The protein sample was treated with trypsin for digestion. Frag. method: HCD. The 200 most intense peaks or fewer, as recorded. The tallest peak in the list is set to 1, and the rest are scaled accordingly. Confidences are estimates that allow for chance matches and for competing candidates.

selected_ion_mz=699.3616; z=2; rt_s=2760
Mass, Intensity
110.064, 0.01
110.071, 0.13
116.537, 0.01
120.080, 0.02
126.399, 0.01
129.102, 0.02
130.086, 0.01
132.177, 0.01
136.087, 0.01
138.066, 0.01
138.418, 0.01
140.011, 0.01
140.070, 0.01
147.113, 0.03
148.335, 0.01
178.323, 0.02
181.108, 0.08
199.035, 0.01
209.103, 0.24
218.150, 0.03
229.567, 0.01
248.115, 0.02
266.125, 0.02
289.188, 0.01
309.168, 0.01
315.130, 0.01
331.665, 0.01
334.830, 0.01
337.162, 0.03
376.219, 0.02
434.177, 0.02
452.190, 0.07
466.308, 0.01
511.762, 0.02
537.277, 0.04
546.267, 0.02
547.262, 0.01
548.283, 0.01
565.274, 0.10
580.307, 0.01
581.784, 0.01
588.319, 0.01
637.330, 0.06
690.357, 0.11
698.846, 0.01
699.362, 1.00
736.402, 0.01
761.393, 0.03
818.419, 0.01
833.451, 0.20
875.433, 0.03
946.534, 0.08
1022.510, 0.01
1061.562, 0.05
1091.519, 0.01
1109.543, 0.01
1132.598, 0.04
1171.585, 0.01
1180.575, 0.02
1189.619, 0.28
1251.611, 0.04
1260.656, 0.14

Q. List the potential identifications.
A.
1. HAGADLPVGGFSAAK (prob. 99%)

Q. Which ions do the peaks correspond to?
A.
110.071	immonium H
120.080	immonium F
129.102	y1-H2O
130.086	y1-NH3
147.113	y1
181.108	a2
209.103	b2
218.150	y2
248.115	b3-H2O
266.125	b3
289.188	y3
309.168	a4
315.130	AGAD internal
331.665	b7(2+)
337.162	b4
376.219	y4
434.177	b5-H2O
452.190	b5
511.762	b11(2+)
537.277	a6
546.267	b12-H2O(2+)
547.262	b6-H2O
565.274	b6
580.307	y6
581.784	b13-H2O(2+)
637.330	y7
690.357	p-H2O(2+)
699.362	p(2+)
736.402	y8
761.393	b8
818.419	b9
833.451	y9
875.433	b10
946.534	y10
1022.510	b11
1061.562	y11
1091.519	b12-H2O
1109.543	b12
1132.598	y12
1180.575	b13
1189.619	y13
1251.611	b14
1260.656	y14